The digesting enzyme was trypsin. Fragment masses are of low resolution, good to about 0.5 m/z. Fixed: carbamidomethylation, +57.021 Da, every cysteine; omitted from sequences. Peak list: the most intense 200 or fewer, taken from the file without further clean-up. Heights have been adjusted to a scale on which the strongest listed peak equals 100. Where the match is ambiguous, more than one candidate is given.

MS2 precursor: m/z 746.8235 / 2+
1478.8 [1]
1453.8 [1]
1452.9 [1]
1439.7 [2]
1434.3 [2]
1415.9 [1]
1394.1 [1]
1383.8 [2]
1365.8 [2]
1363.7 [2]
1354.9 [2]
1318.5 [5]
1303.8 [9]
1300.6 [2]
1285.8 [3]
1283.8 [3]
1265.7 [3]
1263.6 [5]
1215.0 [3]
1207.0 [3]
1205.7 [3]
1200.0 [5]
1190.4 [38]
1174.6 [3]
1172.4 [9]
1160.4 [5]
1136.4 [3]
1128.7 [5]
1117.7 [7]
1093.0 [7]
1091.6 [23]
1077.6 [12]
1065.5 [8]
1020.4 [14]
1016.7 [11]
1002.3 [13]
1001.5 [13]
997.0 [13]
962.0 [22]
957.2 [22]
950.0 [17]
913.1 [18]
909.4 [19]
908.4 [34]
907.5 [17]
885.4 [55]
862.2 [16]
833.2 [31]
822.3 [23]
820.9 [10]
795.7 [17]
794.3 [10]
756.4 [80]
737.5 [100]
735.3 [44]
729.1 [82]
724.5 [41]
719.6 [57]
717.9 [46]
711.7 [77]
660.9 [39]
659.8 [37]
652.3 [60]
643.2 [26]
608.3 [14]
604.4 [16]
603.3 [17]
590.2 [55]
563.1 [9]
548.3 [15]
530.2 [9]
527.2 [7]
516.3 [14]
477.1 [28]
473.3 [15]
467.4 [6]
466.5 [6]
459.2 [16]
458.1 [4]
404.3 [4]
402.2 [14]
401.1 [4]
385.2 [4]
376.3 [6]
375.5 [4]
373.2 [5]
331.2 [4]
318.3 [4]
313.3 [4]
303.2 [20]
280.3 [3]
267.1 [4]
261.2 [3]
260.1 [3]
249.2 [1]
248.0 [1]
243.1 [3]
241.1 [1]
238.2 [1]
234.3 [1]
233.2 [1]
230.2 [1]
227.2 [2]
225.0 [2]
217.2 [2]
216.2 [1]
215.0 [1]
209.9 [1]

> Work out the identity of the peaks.
p-18^2+ at 737.5 | y7 at 756.4 | y12^2+ at 652.3 | y8 at 885.4 | b5-18 at 590.2 | b11 at 1190.4 | b4 at 477.1 | y2 at 303.2 | b4-18 at 459.2 | y4 at 473.3 | b9 at 1020.4 | y3 at 402.2 | b5 at 608.3 | b9-18 at 1002.3 | b7 at 794.3 | y12 at 1303.8 | b11-18 at 1172.4 | b12 at 1318.5 | y3-17 at 385.2 | y11 at 1174.6

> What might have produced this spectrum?
- (+42.01)-M(+15.99)EGTMEGPEAVQR (0.99)

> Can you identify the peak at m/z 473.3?
The peak at m/z 473.3 is assigned to y4, which represents the last 4 residues (AVQR), charge 1+.

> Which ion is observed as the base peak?
Ion: p-18^2+. m/z: 737.5. Corresponds to the whole peptide after loss of water.

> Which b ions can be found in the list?
b4, b5, b7, b9, b11 and b12.